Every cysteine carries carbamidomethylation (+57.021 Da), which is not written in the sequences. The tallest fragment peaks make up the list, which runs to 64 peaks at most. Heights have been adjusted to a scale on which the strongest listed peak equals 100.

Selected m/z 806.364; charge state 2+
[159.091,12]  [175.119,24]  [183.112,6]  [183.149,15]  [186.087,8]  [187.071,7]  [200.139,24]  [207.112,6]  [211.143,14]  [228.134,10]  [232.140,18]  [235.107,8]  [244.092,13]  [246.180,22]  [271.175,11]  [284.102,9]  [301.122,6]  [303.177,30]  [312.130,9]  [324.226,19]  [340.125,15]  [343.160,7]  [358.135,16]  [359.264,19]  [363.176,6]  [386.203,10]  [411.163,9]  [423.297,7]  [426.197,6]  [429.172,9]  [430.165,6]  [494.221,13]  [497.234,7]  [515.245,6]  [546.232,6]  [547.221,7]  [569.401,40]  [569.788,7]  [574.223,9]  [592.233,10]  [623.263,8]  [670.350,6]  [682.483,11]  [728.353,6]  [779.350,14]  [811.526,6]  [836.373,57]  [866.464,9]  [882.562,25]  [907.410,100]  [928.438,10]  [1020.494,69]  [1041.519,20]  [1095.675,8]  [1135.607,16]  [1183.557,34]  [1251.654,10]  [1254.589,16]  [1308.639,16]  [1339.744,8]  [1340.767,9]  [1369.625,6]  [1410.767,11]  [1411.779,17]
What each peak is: y1+ +R at 175.119, y2+ +G at 232.140, y3+ +M at 363.176, y4+ +M at 494.221, y5+ +E at 623.263, y7+ +GV at 779.350, y8+ +G at 836.373, y9+ +A at 907.410, y10+ +I at 1020.494, y11+ +Y at 1183.557, y12+ +A at 1254.589, y13+ +D at 1369.625, b3+ +GGA at 186.087, b5+ +GD at 358.135, b6+ +A at 429.172, b7+ +Y at 592.233, b5-H2O+ at 340.125, b6-H2O+ at 411.163, b7-H2O+ at 574.223, int(DA) at 187.071, int(AY-CO) at 207.112, int(AY) at 235.107, int(AGD) at 244.092, int(GGVE) at 343.160
Ranked matches:
1. GGAGDAYIAGGVEMMGR | firm, 99%
Elemental formula: C66H106N20O23S2
Theoretical neutral mass: 1610.7181 Da
Bonds covered: 13 of 16
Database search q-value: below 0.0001
Source protein: Acetyl-CoA acyltransferase/thiolase (SPO2918, Q5LPD0)
Position in protein: 107-123
Organism: Ruegeria pomeroyi
Measured neutral mass: 1610.713 Da
Probably mixed in: AKADENVAELPILVK [z=2] - b2+ at 200.139, y2+ at 246.180, b3+ at 271.175, y3+ at 359.264, b4+ at 386.203, b5+ at 515.245, y5+ at 569.401, y6+ at 682.483, b7+ at 728.353, y7+ at 811.526, y8+ at 882.562, b9+ at 928.438, b10+ at 1041.519, y10+ at 1095.675, b12+ at 1251.654, y12+ at 1339.744

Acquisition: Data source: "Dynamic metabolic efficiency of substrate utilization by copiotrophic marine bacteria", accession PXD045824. The study covers Alteromonas macleodii and Ruegeria pomeroyi DSS-3. Sample conditions: strain: DSS-3; material: cells; medium: acetate. The protease used was trypsin. Instrument: Orbitrap Fusion.